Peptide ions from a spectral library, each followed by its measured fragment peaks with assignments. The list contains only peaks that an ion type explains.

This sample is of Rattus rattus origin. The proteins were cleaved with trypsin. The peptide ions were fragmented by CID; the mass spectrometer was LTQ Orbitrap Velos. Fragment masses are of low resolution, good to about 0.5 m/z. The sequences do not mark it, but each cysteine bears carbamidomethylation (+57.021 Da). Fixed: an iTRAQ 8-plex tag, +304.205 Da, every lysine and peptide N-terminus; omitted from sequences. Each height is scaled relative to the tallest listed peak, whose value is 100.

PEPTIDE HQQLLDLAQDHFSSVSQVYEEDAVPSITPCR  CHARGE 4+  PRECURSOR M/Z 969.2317
[1523.13]=20.9 b24^2
[1473.48]=3.4 b23^2
[1251.46]=10.5 b19^2
[1169.99]=18.1 b18^2
[1148.69]=28.6 b28^3
[1120.36]=8.8 b17^2
[1115.64]=9.6 y10
[1114.96]=55.9 b27^3
[1012.90]=7.1 b15^2
[1003.80]=8.3 b15-H2O^2
[982.80]=46.3 b23^3
[930.56]=4.1 y8+i
[929.64]=6.8 y8
[831.52]=57.6 y7+i
[830.54]=100.0 y7
[534.28]=7.5 y4+i
[533.23]=24.0 y4
[433.36]=1.9 y3+i
[432.27]=6.9 y3
[415.74]=4.8 y7^2
Match probability: 99%

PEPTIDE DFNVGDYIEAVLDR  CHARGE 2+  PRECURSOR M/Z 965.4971
[1510.79]=100.0 y13
[1429.81]=18.3 b10+i
[1428.72]=41.9 b10
[1400.75]=5.9 a10
[1363.83]=10.9 y12
[1150.80]=31.7 y10
[1115.48]=27.5 b7
[1093.66]=47.8 y9
[979.61]=36.3 y8+i
[978.62]=97.0 y8
[935.47]=5.7 b6-NH3
[780.52]=36.5 b4
[702.33]=58.3 y6
[684.44]=29.3 y6-H2O
[682.27]=23.4 b3+i
[681.35]=53.7 b3
[567.43]=9.6 b2
[555.31]=9.6 y5-H2O
[420.07]=73.4 b1
[290.24]=13.4 y2
Match probability: 99%

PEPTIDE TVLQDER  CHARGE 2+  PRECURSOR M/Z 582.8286
[990.60]=4.0 b6
[862.56]=27.2 b5+i
[861.56]=100.0 b5
[843.56]=16.6 b5-H2O
[760.47]=3.6 y6+i
[759.46]=11.0 y6
[746.53]=4.5 b4
[729.46]=3.0 b4-NH3
[661.41]=2.5 y5+i
[660.39]=8.3 y5
[618.42]=7.0 b3
[547.31]=3.5 y4
[505.35]=7.6 b2
[487.41]=4.5 b2-H2O
[406.34]=6.2 b1
[304.25]=89.6 y2
[287.22]=7.2 y2-NH3
[286.22]=4.8 y2-H2O
[175.09]=8.9 y1
Match probability: 99%

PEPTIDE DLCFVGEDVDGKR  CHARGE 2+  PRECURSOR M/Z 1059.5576
[1700.13]=28.7 y12+i
[1698.99]=25.8 y12
[1455.82]=23.7 b10+i
[1454.82]=48.6 b10
[1339.65]=10.8 b9
[1279.93]=9.1 y9+i
[1278.81]=18.9 y9
[1240.68]=41.8 b8
[1180.71]=14.6 y8+i
[1179.70]=41.7 y8
[1125.52]=13.8 b7
[1122.64]=8.4 y7
[994.70]=12.1 y6+i
[993.60]=23.8 y6
[939.68]=36.9 b5
[878.71]=48.3 y5
[860.59]=8.1 y5-H2O
[840.46]=13.1 b4
[812.55]=15.0 a4
[693.47]=13.3 b3
[676.42]=6.0 b3-NH3
[665.65]=26.7 y3+i
[664.47]=100.0 y3
[420.32]=64.6 b1
[392.29]=7.9 a1
Match probability: 99%

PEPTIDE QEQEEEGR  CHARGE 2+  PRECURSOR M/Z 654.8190
[1077.14]=45.1 b6
[949.13]=21.0 b5+i
[948.16]=49.9 b5
[877.11]=44.6 y7+i
[876.11]=100.0 y7
[820.19]=15.3 b4+i
[819.17]=46.0 b4
[791.32]=9.4 a4
[748.21]=20.7 y6+i
[747.17]=56.6 y6
[730.13]=30.7 y6-NH3
[729.13]=27.4 y6-H2O
[691.26]=10.6 b3+i
[690.25]=29.5 b3
[620.03]=13.7 y5+i
[619.06]=47.4 y5
[563.32]=14.1 b2+i
[562.28]=62.2 b2
[534.36]=15.6 a2
[491.29]=12.9 y4+i
[490.25]=51.0 y4
[434.33]=12.3 b1+i
[433.37]=84.9 b1
[362.32]=10.9 y3+i
[361.33]=53.9 y3
[232.21]=74.5 y2
Match probability: 99%